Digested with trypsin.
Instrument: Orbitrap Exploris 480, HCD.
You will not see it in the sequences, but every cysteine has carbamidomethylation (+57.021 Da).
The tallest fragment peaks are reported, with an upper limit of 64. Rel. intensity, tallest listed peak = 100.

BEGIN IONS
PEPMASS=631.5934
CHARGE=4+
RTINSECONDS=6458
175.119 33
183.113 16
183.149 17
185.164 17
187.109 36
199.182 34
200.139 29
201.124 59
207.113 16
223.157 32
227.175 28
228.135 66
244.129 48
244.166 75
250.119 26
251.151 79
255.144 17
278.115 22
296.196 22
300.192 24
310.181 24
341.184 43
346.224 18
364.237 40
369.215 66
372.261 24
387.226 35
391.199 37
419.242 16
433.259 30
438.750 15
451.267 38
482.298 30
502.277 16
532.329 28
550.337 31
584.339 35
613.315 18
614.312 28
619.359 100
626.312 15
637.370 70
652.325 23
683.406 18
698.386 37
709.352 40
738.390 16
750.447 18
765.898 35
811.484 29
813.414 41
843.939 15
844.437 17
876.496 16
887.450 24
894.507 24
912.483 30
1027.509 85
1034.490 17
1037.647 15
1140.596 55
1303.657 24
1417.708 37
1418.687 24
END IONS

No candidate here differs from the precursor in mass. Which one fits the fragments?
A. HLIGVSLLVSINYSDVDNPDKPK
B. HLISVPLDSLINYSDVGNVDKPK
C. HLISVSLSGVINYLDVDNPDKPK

Choose C, HLISVSLSGVINYLDVDNPDKPK. For the b and y ions, the match counts are 10 for A, 8 for B and 23 for C.

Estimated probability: 99%
Peak labels:
619.359	b(6)-H2O
1027.509	y(9)
251.151	b(2)
244.166	y(2)
637.370	b(6)
228.135	int(IN)
201.124	int(IS)
1140.596	y(10)
244.129	int(DK)
341.184	y(6)-NH3^2
813.414	y(7)
364.237	b(3)
709.352	y(12)^2
451.267	b(4)
1417.708	y(12)
391.199	int(INY)
698.386	y(6)
187.109	int(SV)
584.339	y(5)
765.898	y(13)^2
387.226	int(ISVS)
199.182	int(LI-CO)
223.157	a(2)
550.337	b(5)
912.483	y(8)
433.259	b(4)-H2O
200.139	int(IN-CO)
227.175	int(LI)
532.329	b(5)-H2O
250.119	int(NY-CO)
894.507	b(9)
300.192	int(ISV)
1303.657	y(11)
887.450	y(16)^2
310.181	b(6)-H2O^2
372.261	y(3)
652.325	y(11)^2
278.115	int(NY)
346.224	b(3)-H2O
750.447	b(7)
844.437	y(15)^2 M+1
876.496	b(9)-H2O
183.113	int(IS-H2O)
419.242	b(8)^2
438.750	b(9)-H2O^2
843.939	y(15)^2